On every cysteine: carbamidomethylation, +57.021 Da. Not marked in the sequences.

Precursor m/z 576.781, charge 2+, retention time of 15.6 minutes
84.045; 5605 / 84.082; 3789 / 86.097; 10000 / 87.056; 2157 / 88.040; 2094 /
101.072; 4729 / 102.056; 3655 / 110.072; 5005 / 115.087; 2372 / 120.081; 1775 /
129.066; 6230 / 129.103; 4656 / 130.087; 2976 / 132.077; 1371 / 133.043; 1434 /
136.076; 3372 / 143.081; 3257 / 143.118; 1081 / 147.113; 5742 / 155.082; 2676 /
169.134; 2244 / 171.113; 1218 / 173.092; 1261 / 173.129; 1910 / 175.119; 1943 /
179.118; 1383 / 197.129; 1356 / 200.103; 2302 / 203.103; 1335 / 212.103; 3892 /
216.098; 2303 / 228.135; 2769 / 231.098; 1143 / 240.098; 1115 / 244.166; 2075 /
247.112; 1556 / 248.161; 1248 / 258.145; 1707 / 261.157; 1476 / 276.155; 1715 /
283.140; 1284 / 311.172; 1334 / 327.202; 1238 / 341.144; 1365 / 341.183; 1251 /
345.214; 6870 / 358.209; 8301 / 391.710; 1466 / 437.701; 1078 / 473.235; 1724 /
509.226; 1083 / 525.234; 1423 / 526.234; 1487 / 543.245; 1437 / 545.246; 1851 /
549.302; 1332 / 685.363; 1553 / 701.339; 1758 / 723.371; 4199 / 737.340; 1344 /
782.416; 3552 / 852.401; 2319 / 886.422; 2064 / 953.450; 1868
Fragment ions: [(147.113, "y1"), (248.161, "y2"), (345.214, "y3"), (549.302, "y5"), (723.371, "y7"), (129.066, "b2"), (200.103, "b3"), (129.103, "y1-H2O"), (130.087, "y1-NH3"), (327.202, "y3-H2O"), (283.140, "b4-H2O"), (101.072, "a2"), (84.045, "immonium E-H2O"), (84.082, "immonium K-NH3"), (102.056, "immonium E"), (120.081, "immonium F")]
Best match: AGATESSGFPTK (99%)
PTMs: none | Calculated mass: 1151.5459 Da | Matched intensity: 35% | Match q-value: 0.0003 | Observed mass: 1151.547 Da

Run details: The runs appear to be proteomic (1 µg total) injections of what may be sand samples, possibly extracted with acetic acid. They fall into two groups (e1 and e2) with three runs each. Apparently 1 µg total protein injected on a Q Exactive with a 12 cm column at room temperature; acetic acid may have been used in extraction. Proteins were digested with trypsin. Ions fragmented via HCD.